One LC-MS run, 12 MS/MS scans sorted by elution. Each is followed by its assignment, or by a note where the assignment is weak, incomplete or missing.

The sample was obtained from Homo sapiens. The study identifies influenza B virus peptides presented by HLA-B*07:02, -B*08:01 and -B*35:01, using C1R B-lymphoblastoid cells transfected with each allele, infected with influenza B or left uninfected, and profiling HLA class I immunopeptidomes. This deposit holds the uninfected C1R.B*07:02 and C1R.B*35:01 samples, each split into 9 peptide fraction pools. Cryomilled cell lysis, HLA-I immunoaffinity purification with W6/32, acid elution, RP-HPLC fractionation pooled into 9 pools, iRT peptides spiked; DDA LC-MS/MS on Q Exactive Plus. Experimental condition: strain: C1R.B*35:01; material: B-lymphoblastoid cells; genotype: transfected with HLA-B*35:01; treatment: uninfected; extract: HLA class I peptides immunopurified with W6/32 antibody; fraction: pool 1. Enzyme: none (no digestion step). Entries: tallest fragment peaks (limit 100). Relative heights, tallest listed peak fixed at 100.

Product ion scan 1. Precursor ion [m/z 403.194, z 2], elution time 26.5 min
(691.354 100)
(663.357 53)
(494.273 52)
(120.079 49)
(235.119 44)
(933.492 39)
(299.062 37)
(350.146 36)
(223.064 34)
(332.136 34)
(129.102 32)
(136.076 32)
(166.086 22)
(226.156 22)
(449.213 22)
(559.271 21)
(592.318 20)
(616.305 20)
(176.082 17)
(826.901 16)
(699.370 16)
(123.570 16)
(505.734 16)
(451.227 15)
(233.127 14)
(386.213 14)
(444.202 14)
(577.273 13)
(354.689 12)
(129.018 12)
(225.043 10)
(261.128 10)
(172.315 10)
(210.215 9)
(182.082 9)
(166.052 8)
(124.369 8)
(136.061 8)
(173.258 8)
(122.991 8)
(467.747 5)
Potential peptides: unknown

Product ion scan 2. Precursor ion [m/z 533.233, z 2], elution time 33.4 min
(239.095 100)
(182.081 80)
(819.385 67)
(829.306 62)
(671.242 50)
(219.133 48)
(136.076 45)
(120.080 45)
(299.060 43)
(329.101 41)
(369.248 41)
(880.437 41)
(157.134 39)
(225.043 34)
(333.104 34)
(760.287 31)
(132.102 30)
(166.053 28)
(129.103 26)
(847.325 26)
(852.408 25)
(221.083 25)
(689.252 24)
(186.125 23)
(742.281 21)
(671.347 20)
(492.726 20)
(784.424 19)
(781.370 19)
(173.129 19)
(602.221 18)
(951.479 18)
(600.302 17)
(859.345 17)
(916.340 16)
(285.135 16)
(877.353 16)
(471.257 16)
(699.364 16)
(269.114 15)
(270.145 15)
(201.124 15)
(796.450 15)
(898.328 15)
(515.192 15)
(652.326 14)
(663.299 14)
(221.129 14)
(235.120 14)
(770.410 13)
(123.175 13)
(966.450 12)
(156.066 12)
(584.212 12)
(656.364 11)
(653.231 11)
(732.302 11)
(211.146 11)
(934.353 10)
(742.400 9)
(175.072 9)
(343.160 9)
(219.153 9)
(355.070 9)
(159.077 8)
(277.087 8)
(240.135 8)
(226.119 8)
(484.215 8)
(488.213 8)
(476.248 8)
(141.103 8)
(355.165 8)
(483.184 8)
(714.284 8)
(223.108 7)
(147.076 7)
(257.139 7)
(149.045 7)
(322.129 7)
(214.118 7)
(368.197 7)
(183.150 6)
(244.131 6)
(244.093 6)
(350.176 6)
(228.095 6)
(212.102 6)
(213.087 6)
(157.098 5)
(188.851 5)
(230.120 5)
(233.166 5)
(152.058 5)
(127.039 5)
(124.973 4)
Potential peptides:
1. HFDDSSASSL | very strong
Labelled peaks:
| m/z | ion |
|---|---|
| 120.080 | imm. F |
| 132.102 | y1 |
| 201.124 | y2-H2O |
| 219.133 | y2 |
| 257.139 | a2 |
| 285.135 | b2 |
| 515.192 | b4 |
| 584.212 | b5-H2O |
| 602.221 | b5 |
| 671.242 | b6-H2O |
| 689.252 | b6 |
| 742.281 | b7-H2O |
| 760.287 | b7 |
| 829.306 | b8-H2O |
| 847.325 | b8 |
| 916.340 | b9-H2O |
| 934.353 | b9 |
Probably mixed in: IAVEKDQVY/2 at m/z 532.79, with y1 182.081, y5 652.326, b6 656.364, y6 781.370, b7 784.424, y7 880.437, y8 951.479

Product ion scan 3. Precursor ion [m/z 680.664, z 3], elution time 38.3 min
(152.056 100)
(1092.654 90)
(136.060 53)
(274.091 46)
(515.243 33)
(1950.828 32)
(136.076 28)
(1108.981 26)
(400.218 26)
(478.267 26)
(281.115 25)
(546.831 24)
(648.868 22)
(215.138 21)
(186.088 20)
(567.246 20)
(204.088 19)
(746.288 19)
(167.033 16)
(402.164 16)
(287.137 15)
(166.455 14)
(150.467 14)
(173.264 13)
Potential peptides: unidentified

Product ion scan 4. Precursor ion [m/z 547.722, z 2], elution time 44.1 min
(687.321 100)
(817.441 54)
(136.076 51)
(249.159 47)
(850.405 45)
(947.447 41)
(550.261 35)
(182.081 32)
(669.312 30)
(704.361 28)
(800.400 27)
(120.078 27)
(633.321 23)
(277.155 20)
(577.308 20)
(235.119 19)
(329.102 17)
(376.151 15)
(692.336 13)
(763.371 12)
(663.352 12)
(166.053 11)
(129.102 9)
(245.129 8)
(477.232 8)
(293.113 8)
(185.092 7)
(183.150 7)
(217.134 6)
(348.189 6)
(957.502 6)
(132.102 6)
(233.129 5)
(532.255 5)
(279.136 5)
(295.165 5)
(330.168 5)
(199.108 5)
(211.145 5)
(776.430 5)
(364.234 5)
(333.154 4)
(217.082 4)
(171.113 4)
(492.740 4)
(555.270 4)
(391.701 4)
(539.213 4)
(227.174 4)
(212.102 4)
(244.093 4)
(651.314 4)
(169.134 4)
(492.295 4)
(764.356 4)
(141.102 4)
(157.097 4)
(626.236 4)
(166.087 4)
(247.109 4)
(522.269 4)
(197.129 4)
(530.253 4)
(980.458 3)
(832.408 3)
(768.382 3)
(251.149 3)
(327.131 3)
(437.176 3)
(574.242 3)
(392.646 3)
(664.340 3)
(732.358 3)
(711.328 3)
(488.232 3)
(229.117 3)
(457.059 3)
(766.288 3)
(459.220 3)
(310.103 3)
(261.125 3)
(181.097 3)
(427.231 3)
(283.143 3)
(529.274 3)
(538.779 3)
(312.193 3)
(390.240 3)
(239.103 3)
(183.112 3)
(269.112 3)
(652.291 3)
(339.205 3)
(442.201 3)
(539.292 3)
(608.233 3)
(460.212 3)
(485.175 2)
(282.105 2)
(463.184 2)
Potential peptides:
1. PYDYSASEY | very weak
Labelled peaks:
| m/z | ion |
|---|---|
| 136.076 | imm. Y |
| 182.081 | y1 |
| 233.129 | a2 |
| 261.125 | b2 |
| 293.113 | y2-H2O |
| 376.151 | b3 |
| 539.213 | b4 |
| 608.233 | b5-H2O |
| 626.236 | b5 |

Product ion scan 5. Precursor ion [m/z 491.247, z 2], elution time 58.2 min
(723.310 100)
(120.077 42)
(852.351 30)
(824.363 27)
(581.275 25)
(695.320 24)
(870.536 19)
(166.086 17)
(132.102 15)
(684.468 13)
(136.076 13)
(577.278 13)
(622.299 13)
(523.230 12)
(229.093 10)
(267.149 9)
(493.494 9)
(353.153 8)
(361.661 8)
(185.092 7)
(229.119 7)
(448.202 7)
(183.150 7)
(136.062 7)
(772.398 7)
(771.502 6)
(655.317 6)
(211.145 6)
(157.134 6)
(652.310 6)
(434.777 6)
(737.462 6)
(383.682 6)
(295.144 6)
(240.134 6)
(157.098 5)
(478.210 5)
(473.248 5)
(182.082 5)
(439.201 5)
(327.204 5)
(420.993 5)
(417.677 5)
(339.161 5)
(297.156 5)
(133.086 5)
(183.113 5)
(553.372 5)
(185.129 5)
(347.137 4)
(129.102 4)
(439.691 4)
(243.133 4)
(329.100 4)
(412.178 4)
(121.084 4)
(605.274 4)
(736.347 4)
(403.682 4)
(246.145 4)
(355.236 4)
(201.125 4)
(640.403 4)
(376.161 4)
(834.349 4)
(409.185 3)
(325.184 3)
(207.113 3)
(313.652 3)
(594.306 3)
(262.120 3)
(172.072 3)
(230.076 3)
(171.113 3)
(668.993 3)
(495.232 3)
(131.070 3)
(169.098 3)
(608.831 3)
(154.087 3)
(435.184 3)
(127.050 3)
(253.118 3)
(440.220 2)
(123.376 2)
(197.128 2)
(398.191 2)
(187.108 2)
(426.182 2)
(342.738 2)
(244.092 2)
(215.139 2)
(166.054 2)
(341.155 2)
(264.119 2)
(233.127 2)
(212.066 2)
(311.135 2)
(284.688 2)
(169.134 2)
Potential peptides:
1. FFNNVGGNL | strong
Labelled peaks:
| m/z | ion |
|---|---|
| 132.102 | y1 |
| 229.119 | y2-NH3 |
| 246.145 | y2 |
| 267.149 | a2 |
| 295.144 | b2 |
| 409.185 | b3 |
| 495.232 | a4 |
| 523.230 | b4 |
| 594.306 | a5 |
| 605.274 | b5-NH3 |
| 622.299 | b5 |
| 736.347 | b7 |

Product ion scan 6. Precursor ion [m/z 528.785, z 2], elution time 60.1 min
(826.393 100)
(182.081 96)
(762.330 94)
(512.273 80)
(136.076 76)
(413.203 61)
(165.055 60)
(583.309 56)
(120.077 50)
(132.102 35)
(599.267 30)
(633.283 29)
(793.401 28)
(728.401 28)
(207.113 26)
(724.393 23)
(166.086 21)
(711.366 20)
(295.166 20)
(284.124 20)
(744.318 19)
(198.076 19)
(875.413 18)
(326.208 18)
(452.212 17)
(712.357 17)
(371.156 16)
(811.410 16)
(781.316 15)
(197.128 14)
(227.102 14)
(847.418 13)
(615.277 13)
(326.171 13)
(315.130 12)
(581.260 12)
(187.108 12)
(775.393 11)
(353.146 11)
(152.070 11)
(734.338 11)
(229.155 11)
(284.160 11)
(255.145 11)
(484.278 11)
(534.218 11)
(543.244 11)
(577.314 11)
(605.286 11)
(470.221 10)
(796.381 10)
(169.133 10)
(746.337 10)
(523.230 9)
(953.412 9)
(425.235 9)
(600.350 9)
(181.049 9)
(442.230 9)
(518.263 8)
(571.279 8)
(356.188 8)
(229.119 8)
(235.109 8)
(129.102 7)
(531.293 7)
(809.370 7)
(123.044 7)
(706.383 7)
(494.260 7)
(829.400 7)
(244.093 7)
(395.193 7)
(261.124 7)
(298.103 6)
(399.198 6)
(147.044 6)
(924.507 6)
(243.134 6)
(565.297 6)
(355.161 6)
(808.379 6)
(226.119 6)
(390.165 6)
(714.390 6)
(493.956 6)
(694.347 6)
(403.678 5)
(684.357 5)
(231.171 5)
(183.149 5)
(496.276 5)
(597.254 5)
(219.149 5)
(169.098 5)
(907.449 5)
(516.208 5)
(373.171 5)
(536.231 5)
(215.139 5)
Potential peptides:
1. SPVEVAQDVL | strong
Labelled peaks:
| m/z | ion |
|---|---|
| 132.102 | y1 |
| 231.171 | y2 |
| 284.160 | b3 |
| 315.130 | internal-AQD |
| 326.171 | internal-PVE |
| 395.193 | b4-H2O |
| 413.203 | b4 |
| 484.278 | a5 |
| 494.260 | b5-H2O |
| 496.276 | internal-PVEVA |
| 512.273 | b5 |
| 565.297 | b6-H2O |
| 583.309 | b6 |
| 694.347 | b7-NH3 |
| 711.366 | b7 |
| 808.379 | b8-H2O |
| 809.370 | b8-NH3 |
| 826.393 | b8 |
| 907.449 | b9-H2O |

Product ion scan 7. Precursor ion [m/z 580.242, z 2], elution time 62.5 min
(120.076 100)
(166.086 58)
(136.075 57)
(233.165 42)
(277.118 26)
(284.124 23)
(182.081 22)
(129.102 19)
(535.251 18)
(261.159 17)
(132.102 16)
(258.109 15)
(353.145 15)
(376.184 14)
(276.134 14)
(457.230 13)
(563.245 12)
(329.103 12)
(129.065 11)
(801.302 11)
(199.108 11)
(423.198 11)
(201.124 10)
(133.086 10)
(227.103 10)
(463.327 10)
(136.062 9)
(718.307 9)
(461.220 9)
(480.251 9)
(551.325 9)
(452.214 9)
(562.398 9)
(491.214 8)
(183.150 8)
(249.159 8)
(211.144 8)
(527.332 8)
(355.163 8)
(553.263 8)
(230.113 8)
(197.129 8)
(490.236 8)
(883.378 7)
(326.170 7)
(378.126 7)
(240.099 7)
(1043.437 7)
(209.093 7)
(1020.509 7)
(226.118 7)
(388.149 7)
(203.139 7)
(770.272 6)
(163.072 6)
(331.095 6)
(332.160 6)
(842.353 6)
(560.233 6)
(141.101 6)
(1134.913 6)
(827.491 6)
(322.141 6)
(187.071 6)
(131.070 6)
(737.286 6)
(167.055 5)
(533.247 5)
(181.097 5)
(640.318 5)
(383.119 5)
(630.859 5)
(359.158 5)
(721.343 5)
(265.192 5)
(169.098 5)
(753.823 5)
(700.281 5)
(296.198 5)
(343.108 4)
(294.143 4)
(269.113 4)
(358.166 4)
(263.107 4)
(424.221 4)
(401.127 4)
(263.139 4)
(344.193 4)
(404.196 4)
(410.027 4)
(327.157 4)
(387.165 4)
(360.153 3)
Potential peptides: unidentified

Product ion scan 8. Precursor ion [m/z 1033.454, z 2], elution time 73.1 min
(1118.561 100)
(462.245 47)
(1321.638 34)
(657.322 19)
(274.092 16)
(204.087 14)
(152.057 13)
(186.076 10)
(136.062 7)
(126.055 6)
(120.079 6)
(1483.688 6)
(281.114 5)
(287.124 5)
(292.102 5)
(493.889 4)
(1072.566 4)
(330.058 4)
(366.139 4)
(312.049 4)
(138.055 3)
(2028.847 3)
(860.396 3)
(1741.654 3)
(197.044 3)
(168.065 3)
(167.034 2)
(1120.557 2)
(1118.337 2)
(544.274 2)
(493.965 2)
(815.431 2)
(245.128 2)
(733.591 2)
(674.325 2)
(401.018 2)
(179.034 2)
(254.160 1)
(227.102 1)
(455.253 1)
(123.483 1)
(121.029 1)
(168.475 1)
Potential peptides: not identified

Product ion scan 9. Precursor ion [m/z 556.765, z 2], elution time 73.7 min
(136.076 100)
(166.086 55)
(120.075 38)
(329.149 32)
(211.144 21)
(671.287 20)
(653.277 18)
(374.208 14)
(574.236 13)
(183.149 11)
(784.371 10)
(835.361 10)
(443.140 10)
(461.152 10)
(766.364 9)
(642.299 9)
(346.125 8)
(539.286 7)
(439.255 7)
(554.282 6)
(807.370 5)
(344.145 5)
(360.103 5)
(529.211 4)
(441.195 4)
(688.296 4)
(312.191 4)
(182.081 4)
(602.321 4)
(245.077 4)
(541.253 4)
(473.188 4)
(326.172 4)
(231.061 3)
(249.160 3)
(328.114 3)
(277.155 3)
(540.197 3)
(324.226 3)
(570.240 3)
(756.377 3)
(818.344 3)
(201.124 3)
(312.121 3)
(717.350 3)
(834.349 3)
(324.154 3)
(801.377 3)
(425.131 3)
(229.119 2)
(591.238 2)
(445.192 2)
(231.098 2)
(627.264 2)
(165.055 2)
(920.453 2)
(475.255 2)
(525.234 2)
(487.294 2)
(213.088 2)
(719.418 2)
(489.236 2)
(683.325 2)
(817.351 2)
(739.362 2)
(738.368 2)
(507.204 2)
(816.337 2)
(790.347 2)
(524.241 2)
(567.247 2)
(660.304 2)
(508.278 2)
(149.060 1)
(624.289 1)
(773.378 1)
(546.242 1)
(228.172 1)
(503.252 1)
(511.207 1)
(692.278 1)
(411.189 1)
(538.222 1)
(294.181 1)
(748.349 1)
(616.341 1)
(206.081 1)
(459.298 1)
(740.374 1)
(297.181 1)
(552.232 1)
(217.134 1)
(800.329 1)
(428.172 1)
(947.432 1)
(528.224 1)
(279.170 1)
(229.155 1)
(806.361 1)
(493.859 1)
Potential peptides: not identified

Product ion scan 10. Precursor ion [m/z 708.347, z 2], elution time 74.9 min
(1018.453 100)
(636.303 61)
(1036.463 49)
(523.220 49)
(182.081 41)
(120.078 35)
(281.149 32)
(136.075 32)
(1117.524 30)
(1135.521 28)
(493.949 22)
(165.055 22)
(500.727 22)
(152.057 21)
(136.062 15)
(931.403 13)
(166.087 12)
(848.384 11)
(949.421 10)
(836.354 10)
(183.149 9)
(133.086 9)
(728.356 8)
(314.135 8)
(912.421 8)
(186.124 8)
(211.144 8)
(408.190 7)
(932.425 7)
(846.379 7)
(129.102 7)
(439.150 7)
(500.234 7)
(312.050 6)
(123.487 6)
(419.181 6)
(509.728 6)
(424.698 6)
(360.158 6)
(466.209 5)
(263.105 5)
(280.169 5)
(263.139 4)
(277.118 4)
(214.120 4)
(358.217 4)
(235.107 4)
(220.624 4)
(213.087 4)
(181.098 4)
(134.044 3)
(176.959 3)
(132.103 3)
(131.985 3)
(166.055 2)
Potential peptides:
1. LPFYDPDTSVVY | very strong
Labelled peaks:
| m/z | ion |
|---|---|
| 136.075 | imm. Y |
| 182.081 | y1 |
| 183.149 | a2 |
| 211.144 | b2 |
| 213.087 | internal-DP |
| 263.139 | y2-H2O |
| 281.149 | y2 |
| 314.135 | internal-PDT |
| 408.190 | internal-PFY |
| 500.234 | internal-PDTSV |
| 523.220 | internal-PFYD |
| 636.303 | b5 |
| 848.384 | b7 |
| 949.421 | b8 |
| 1018.453 | b9-H2O |
| 1036.463 | b9 |
| 1117.524 | b10-H2O |
| 1135.521 | b10 |

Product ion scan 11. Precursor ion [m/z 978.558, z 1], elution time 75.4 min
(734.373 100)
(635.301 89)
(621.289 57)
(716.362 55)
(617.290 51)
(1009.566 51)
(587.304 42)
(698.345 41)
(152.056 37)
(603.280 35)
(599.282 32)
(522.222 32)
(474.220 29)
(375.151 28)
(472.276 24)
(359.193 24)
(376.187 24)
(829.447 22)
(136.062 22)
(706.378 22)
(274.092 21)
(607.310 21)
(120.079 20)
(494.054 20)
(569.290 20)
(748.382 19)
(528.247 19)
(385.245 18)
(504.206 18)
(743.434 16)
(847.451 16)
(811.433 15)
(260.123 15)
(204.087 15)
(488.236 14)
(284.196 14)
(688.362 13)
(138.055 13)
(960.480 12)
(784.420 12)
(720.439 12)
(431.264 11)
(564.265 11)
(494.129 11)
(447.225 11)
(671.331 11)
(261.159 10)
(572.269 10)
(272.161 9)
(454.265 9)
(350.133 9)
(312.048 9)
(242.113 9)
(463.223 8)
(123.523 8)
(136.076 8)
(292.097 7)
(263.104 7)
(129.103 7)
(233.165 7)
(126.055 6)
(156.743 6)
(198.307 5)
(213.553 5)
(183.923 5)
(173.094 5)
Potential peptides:
1. IFDSTAVLL | strong
Labelled peaks:
| m/z | ion |
|---|---|
| 120.079 | imm. F |
| 233.165 | a2 |
| 242.113 | internal-STA-H2O |
| 260.123 | internal-STA |
| 261.159 | b2 |
| 272.161 | internal-TAV |
| 284.196 | internal-AVL |
| 350.133 | internal-FDS |
| 359.193 | internal-STAV |
| 375.151 | internal-DSTA |
| 376.187 | b3 |
| 385.245 | internal-TAVL |
| 463.223 | b4 |
| 564.265 | b5 |
| 607.310 | a6 |
| 617.290 | b6-H2O |
| 635.301 | b6 |
| 706.378 | a7 |
| 716.362 | b7-H2O |
| 734.373 | b7 |
| 829.447 | b8-H2O |
| 847.451 | b8 |

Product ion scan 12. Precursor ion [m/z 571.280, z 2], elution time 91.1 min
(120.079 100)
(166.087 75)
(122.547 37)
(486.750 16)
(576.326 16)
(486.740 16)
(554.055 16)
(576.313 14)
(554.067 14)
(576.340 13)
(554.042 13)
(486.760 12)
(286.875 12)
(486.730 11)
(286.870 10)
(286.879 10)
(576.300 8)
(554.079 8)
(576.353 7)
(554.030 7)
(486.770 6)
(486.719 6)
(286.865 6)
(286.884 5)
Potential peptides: not identified